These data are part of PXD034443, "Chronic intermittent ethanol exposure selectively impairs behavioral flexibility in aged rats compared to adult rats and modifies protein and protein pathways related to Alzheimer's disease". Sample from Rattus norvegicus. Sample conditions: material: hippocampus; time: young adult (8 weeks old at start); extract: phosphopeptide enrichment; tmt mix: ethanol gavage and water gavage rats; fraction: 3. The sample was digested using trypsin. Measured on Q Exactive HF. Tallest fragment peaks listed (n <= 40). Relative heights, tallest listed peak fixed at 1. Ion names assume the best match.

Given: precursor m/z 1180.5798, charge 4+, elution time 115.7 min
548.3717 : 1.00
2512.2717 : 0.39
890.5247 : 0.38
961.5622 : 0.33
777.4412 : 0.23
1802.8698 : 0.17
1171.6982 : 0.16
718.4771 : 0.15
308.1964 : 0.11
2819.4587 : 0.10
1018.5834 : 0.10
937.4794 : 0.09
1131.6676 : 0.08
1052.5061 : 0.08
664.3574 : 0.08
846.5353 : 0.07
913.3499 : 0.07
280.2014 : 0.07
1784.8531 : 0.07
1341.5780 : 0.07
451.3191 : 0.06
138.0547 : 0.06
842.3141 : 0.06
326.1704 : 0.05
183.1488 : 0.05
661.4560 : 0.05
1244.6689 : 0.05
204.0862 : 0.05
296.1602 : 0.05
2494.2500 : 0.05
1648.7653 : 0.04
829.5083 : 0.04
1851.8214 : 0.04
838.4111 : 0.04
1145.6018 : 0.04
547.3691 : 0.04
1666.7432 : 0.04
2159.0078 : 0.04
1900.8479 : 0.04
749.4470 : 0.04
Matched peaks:
y1 451.32
y2 548.37
y3 661.46
y4 718.48
y5 846.54
y8 1171.70
y20 2512.27
y23 2819.46
b4 664.36
b5 777.44
b6 890.52
b7 961.56
b8 1018.58
b9 1131.67
b15 1900.85
y5-NH3 829.51
y20-H2O 2494.25
b15-H3PO4 1802.87
a5 749.45
internal PPT 296.16
internal PPL 308.20
internal PLD 326.17
Rank 1: [TMTpro]-ASNSLIAGLS[Phospho]QDDEDPPLPPTPMNSLVDEC[Carbamidomethyl]PLDQGLPK[TMTpro]
Match confidence: good, 85%
Alternative assignments: -
PTMs: a TMTpro tag on the N-terminus, phosphorylation on S10, carbamidomethylation on C30 and a TMTpro tag on K38 | Calculated monoisotopic mass: 4718.2994 Da | Precursor error: -2.0 ppm | Cleavages seen: 14 of 37 | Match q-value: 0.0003 | Species: Rattus norvegicus